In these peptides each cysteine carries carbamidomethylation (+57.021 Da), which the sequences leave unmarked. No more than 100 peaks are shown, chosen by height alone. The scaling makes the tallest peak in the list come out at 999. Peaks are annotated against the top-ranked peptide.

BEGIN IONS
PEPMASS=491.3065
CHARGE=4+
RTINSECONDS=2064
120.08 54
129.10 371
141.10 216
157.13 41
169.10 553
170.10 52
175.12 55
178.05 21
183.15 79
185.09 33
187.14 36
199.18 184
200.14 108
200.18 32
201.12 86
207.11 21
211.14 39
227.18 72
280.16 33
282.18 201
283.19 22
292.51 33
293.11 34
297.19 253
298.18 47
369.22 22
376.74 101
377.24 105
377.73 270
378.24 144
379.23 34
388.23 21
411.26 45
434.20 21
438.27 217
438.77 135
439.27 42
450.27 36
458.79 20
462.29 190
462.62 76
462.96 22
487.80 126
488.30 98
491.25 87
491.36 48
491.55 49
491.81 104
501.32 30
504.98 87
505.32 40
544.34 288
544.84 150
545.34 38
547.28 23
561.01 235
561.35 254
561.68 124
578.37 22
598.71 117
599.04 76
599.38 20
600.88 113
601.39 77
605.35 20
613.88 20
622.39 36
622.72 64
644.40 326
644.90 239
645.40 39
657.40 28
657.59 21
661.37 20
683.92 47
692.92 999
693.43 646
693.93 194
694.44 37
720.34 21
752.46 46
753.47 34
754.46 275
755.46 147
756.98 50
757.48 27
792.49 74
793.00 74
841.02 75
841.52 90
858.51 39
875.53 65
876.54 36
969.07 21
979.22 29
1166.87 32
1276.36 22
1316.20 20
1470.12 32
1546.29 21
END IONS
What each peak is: y1 at 175.12 | y3 at 369.22 | y5 at 622.39 | y8+++ at 292.51 | y9++ at 487.80 | y11++ at 600.88 | y12++ at 644.40 | y13++ at 692.92 | y13+++ at 462.29 | y14++ at 756.98 | y14+++ at 504.98 | y15++ at 792.49 | y16++ at 841.02 | y16+++ at 561.01 | y17+++ at 598.71 | b2 at 169.10 | b3 at 282.18 | b4 at 379.23 | b5 at 450.27 | b6 at 578.37 | b9 at 875.53 | b9++ at 438.27 | b11++ at 544.34 | y5-NH3 at 605.35 | y13-H2O++ at 683.92 | b7-H2O at 657.40 | b9-NH3 at 858.51 | a2 at 141.10 | internal LP-CO at 183.15 | internal PS at 185.09 | internal LL-CO at 199.18 | internal AK at 200.14 | internal SL at 201.12 | internal LP at 211.14 | internal LL at 227.18 | internal PSL-H2O at 280.16 | internal PAK at 297.19 | internal PSL at 298.18 | internal PSLL at 411.26 | b2 iso1 at 170.10 | internal LL-CO iso1 at 200.18 | b3 iso1 at 283.19 | b9++ iso1 at 438.77 | b9++ iso2 at 439.27 | y13+++ iso1 at 462.62 | y13+++ iso2 at 462.96 | y9++ iso1 at 488.30 | y14+++ iso1 at 505.32 | b11++ iso1 at 544.84 | b11++ iso2 at 545.34 | y16+++ iso1 at 561.35 | y16+++ iso2 at 561.68 | y17+++ iso1 at 599.04 | y12++ iso1 at 644.90 | y12++ iso2 at 645.40 | y13++ iso1 at 693.43 | y13++ iso2 at 693.93 | y14++ iso1 at 757.48 | y15++ iso1 at 793.00 | y16++ iso1 at 841.52 | b9 iso1 at 876.54
Proposed sequence: PALPAKPSLLVPVGPRPPR [99%]
Modifications: none
Monoisotopic mass: 1961.1938 Da
Bonds covered: 13 of 18
Taxon: Homo sapiens
Precursor neutral mass: 1961.197 Da
Order taken from the database: P1-A2, P12-G14, P15-R16

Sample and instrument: Sample organism: Homo sapiens. Enzyme: trypsin. Fragmentation method: HCD.